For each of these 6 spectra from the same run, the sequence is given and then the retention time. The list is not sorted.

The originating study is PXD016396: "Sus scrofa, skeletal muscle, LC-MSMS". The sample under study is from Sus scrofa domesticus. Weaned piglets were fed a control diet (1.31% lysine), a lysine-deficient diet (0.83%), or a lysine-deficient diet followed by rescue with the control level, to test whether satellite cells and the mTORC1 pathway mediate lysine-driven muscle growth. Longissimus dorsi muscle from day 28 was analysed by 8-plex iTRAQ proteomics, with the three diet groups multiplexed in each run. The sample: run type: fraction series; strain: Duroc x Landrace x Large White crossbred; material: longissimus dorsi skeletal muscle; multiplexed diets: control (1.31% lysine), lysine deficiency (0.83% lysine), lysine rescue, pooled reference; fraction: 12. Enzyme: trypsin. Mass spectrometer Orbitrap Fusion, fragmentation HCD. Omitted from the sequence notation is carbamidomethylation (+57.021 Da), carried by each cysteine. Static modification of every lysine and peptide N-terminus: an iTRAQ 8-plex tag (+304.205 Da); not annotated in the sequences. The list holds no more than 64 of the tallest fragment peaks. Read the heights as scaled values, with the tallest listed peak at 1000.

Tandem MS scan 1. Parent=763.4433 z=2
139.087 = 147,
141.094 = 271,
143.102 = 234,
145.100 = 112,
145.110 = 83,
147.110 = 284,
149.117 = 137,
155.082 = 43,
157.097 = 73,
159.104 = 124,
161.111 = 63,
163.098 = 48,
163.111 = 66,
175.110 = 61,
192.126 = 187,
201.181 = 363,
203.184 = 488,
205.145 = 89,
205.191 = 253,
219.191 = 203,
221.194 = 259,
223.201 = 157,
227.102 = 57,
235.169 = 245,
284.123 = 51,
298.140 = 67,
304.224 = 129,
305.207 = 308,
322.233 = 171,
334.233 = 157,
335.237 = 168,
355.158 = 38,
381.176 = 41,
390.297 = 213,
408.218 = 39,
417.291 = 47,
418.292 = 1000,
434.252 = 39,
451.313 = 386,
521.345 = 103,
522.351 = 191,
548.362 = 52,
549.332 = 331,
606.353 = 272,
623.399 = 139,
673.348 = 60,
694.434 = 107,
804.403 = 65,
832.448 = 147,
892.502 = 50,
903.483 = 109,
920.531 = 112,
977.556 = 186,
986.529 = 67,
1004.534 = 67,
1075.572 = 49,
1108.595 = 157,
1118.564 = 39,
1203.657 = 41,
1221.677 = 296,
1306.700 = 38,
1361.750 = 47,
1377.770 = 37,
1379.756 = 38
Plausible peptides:
#1 LMGPEATAK, probability 0.99
Fragment assignments: 418.29 is b1+, 451.31 is y1+, 549.33 is b2+, 606.35 is b3+, 390.30 is a1+, 522.35 is y2+, 977.56 is y7+, 1108.60 is y8+, 832.45 is b5+, 623.40 is y3+, 920.53 is y6+, 903.48 is b6+, 694.43 is y4+, 521.35 is a2+, 986.53 is b7-H2O+, 298.14 is int. PEA, 1004.53 is b7+, 284.12 is int. GPE, 1075.57 is b8+, 355.16 is int. GPEA
Retention time: 36.2 min

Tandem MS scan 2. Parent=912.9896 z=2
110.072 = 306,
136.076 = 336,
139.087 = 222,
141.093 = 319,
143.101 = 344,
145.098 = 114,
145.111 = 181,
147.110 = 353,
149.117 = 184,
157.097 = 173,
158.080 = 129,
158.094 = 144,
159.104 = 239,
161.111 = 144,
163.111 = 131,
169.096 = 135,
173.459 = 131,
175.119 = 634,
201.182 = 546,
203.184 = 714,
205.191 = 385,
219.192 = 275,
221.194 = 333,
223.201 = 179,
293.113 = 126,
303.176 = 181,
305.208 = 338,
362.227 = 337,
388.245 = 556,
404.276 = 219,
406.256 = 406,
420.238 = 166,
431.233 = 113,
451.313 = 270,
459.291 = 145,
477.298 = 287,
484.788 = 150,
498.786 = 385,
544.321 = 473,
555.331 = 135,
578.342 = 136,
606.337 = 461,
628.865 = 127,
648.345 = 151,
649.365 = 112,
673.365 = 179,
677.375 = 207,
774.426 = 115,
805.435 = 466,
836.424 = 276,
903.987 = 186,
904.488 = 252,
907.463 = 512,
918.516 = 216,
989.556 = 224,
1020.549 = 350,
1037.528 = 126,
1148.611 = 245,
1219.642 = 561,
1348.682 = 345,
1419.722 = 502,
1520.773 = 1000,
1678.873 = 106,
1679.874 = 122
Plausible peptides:
#1 TAEAQLAYELQGAR, probability 0.99
Fragment assignments: 175.12 is y1+, 1219.64 is y11+, 907.46 is y8+, 1419.72 is y13+, 544.32 is y5+, 805.44 is b5+, 606.34 is b3+, 406.26 is b1+, 1020.55 is y9+, 1348.68 is y12+, 136.08 is immonium Y, 477.30 is b2+, 836.42 is y7+, 904.49 is p-NH3++, 1148.61 is y10+, 989.56 is b7+, 918.52 is b6+, 677.38 is b4+, 903.99 is p-H2O++, 303.18 is y3+, 673.37 is y6+, 459.29 is b2-H2O+, 158.09 is y1-NH3+, 578.34 is a3+, 293.11 is int. YE, 431.23 is y4+
Retention time: 54.6 min

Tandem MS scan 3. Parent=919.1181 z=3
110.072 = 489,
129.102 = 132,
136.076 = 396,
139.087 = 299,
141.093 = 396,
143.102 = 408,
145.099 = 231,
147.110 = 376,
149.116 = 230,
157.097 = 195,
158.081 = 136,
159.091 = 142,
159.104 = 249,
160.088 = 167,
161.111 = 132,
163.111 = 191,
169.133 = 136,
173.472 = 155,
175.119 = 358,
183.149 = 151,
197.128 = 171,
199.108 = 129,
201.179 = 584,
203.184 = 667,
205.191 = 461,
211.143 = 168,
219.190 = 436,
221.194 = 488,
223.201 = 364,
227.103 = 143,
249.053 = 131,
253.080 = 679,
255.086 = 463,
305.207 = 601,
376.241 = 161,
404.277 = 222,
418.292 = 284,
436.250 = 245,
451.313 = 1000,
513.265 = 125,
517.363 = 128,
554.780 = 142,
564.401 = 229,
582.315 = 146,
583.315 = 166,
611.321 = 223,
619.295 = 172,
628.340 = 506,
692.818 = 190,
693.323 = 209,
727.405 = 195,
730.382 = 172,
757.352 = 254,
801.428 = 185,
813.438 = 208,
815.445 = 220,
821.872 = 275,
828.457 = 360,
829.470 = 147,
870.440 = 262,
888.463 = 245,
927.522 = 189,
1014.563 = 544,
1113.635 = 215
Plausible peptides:
#1 MFFASHTEEEEVSVTVPEVQR, probability 0.99
Fragment assignments: 1014.56 is y9+, 628.34 is y5+, 110.07 is immonium H, 828.46 is y7+, 175.12 is y1+, 821.87 is b11++, 870.44 is b5-H2O+, 757.35 is b10++, 888.46 is b5+, 436.25 is b1+, 611.32 is y5-NH3+, 1113.64 is y10+, 693.32 is b9++ M+1, 727.41 is y6+, 692.82 is b9++, 927.52 is y8+, 801.43 is b4+, 730.38 is b3+, 619.30 is b8-H2O++, 583.32 is b2+, 554.78 is b7-H2O++, 513.27 is b6++
Retention time: 66.8 min

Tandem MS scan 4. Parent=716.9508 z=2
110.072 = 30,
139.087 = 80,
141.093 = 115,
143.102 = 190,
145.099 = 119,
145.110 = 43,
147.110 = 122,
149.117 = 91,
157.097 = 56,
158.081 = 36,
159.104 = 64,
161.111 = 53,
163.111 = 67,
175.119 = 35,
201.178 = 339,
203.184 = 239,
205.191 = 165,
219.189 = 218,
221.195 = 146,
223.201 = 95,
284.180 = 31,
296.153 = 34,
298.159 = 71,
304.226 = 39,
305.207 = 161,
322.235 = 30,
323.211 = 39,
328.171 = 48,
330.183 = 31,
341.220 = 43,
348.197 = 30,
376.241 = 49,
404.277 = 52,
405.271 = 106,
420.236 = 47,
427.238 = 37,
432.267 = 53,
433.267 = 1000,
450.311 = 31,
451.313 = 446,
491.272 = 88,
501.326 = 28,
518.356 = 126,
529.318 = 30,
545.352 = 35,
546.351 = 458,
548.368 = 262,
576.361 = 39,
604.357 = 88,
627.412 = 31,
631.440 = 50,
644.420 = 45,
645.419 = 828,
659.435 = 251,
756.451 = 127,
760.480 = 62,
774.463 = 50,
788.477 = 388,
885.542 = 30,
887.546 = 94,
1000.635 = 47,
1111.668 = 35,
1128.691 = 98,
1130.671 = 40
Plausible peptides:
#1 QIIEPPK, probability 0.99
Fragment assignments: 433.27 is b1+, 645.42 is y3+, 546.35 is b2+, 451.31 is y1+, 788.48 is b4+, 548.37 is y2+, 659.44 is b3+, 756.45 is y4-H2O+, 518.36 is a2+, 405.27 is a1+, 887.55 is y5+, 760.48 is a4+, 631.44 is a3+, 774.46 is y4+, 1000.64 is y6+, 627.41 is y3-H2O+
Retention time: 34.2 min

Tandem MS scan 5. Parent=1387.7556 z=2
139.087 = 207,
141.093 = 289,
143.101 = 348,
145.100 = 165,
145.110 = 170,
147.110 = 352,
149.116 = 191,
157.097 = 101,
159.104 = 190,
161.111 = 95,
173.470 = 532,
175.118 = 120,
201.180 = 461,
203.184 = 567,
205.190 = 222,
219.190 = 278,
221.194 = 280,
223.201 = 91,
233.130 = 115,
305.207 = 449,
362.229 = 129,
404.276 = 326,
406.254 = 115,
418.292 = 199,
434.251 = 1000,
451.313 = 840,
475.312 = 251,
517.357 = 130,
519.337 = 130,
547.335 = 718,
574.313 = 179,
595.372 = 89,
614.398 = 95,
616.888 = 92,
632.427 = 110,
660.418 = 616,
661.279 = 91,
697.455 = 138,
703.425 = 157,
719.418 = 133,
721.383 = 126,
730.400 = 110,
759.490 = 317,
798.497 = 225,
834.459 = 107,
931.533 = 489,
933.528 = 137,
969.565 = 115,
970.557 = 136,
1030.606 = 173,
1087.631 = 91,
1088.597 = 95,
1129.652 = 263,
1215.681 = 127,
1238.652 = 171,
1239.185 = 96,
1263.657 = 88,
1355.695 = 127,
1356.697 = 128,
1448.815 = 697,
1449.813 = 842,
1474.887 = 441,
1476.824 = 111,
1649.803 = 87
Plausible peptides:
#1 EILVGDVGQTVDDPYATFVK, probability 0.99
Fragment assignments: 434.25 is b1+, 451.31 is y1+, 547.34 is b2+, 660.42 is b3+, 931.53 is b6+, 759.49 is b4+, 1129.65 is y7+, 798.50 is y4+, 1030.61 is b7+, 697.46 is y3+, 519.34 is a2+, 1215.68 is b9+, 721.38 is y10-NH3++, 406.25 is a1+, 632.43 is a3+, 1087.63 is b8+
Retention time: 64.3 min

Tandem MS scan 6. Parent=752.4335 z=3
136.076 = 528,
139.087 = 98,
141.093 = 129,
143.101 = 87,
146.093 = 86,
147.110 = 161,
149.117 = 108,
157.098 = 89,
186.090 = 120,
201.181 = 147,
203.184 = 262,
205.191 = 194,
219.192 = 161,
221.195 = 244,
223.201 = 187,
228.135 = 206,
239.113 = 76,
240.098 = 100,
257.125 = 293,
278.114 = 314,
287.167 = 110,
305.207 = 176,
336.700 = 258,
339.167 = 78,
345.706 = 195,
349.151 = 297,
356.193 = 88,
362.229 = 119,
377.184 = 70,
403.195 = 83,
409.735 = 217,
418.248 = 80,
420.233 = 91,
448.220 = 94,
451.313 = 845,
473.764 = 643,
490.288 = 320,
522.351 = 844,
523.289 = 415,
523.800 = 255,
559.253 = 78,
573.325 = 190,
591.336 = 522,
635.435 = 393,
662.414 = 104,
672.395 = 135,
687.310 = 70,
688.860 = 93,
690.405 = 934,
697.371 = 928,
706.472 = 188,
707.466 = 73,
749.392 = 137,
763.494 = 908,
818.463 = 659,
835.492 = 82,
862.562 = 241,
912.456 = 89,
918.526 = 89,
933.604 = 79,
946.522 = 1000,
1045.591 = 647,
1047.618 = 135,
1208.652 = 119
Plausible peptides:
#1 GQTVQQVYNAVGALAK, probability 0.99
Fragment assignments: 946.52 is b6+, 690.41 is b4+, 763.49 is y5+, 451.31 is y1+, 522.35 is y2+, 818.46 is b5+, 1045.59 is b7+, 136.08 is immonium Y, 591.34 is b3+, 635.44 is y3+, 490.29 is b2+, 278.11 is int. YN, 349.15 is int. YNA, 257.13 is int. QQ, 862.56 is y6+, 228.14 is int. VQ, 573.33 is b3-H2O+, 706.47 is y4+, 672.40 is b4-H2O+, 362.23 is b1+, 1208.65 is b8+, 662.41 is a4+, 448.22 is int. VYNA, 918.53 is a6+, 157.10 is int. VG, 356.19 is int. VQQ, 933.60 is y7+
Retention time: 62.7 min